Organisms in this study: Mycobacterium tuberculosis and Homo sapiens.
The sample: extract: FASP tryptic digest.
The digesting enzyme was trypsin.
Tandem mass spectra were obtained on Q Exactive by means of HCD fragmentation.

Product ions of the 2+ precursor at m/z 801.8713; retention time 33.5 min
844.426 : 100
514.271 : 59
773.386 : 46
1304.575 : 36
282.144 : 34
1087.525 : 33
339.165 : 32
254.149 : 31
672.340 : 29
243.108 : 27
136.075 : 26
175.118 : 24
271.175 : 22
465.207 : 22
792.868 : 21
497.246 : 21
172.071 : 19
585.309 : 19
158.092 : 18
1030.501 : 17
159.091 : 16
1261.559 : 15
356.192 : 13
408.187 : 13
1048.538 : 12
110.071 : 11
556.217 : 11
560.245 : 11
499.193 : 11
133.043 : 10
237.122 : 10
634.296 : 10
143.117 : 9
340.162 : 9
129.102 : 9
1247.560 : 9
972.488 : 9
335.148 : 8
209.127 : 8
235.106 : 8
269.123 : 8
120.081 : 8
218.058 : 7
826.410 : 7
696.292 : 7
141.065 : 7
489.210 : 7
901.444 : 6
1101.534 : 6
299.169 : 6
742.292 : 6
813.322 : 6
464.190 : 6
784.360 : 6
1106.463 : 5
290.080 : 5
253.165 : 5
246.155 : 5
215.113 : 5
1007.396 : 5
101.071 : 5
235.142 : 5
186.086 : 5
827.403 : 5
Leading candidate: (cam)-QLGC(cam)GWATSAPGNAR [low]
Precursor neutral mass: 1601.728 Da
Ion assignments:
101.071: Imm-Q
133.043: Imm-C(cam)
158.092: a(1)
159.091: Imm-W
172.071: internal-GN
175.118: y(1)
186.086: b(1)
218.058: internal-GC(cam)
243.108: internal-GNA
246.155: y(2)
269.123: internal-PGN
271.175: a(2)
282.144: b(2)-17
299.169: b(2)
339.165: b(3)-17
340.162: internal-APGN
356.192: b(3)
497.246: y(5)-17
499.193: b(4)-17
514.271: y(5)
556.217: b(5)-17
585.309: y(6)
672.340: y(7)
742.292: b(6)-17
773.386: y(8)
792.868: prec-18^2
826.410: y(9)-18
827.403: y(9)-17
844.426: y(9)
1030.501: y(10)
1087.525: y(11)
1247.560: y(12)
1304.575: y(13)